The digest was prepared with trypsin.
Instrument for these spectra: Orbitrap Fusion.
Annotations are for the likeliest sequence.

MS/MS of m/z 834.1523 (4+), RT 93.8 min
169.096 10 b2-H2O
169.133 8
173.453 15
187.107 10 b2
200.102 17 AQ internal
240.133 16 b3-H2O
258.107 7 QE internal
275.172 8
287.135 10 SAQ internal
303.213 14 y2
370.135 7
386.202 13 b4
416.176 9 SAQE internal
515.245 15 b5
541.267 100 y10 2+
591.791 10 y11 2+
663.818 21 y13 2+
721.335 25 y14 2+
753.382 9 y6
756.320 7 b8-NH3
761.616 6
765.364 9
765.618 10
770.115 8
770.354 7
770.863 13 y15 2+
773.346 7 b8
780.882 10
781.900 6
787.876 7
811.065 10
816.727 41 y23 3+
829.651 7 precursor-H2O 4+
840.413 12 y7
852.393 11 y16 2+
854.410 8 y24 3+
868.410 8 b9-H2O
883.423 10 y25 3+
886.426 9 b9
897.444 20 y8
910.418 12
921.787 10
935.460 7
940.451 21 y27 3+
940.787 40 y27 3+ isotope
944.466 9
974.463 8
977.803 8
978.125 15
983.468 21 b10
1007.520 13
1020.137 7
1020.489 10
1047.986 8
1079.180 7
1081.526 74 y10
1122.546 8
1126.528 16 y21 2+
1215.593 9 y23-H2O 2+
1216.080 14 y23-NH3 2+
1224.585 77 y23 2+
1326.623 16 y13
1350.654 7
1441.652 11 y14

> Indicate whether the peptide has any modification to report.
No modification to report.

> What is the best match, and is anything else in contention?
VSAQEGNSLPVSAFKDYVDGSTPSGSSAYEKR (prob. 99%)